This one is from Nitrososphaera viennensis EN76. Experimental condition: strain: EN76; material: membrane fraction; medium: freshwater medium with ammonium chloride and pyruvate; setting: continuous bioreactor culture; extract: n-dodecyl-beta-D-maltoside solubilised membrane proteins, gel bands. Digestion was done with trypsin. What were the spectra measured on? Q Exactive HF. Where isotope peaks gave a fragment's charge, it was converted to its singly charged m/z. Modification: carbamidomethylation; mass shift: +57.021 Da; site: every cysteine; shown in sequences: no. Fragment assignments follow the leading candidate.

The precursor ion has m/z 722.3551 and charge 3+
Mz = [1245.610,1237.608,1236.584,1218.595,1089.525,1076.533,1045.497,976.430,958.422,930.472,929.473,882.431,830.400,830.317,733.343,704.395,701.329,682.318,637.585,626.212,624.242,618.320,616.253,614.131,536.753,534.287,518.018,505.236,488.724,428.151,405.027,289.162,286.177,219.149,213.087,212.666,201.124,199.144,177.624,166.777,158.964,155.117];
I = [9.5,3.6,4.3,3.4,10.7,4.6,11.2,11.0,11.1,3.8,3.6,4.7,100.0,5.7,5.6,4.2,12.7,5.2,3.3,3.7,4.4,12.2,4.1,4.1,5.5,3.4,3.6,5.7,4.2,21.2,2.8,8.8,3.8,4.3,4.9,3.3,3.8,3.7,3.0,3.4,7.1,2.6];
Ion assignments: 213.087 (internal PD) | 289.162 (y2) | 488.724 (b9^2) | 505.236 (y4) | 536.753 (b10-NH3^2) | 618.320 (y5) | 733.343 (y6) | 830.400 (y7) | 929.473 (y8) | 930.472 (y8 iso1) | 958.422 (b9-H2O) | 976.430 (b9) | 1076.533 (y9) | 1089.525 (b10) | 1218.595 (b11-H2O) | 1236.584 (b11)
Ranked matches:
- [+26.0157]-FKETGDNTGIFVPDITDNR - 35%
Observed mass: 2164.043 Da